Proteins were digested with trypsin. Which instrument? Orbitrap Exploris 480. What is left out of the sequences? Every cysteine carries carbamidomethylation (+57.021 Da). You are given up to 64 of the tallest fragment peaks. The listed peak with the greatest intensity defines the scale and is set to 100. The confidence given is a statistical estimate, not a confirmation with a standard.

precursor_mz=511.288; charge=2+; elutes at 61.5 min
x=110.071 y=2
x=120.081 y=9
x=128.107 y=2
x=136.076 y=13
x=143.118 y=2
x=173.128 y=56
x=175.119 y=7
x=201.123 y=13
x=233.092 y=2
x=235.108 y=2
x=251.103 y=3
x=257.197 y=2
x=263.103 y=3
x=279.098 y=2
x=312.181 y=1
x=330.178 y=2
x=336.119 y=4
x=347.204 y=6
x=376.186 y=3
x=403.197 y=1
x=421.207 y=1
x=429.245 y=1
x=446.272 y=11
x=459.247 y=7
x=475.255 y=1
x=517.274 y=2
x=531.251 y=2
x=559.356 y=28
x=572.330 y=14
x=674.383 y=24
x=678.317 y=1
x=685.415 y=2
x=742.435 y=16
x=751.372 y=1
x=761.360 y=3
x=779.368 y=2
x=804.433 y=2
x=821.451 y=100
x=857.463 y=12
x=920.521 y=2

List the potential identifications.
TVFDLVATR [high, 99%]

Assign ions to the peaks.
175.119 y1 +R
347.204 y3 +AT
446.272 y4 +V
559.356 y5 +L
674.383 y6 +D
821.451 y7 +F
920.521 y8 +V
201.123 b2 +TV
429.245 y4-NH3
330.178 b3-H2O
173.128 a2
235.108 int. FD-CO
263.103 int. FD
376.186 int. FDL
475.255 int. VFDL
120.081 imm. F

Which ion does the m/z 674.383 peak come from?
mz=674.383; ion=y6; description=the last 6 residues (DLVATR), charge 1+

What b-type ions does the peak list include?
b2.

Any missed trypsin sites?
None present.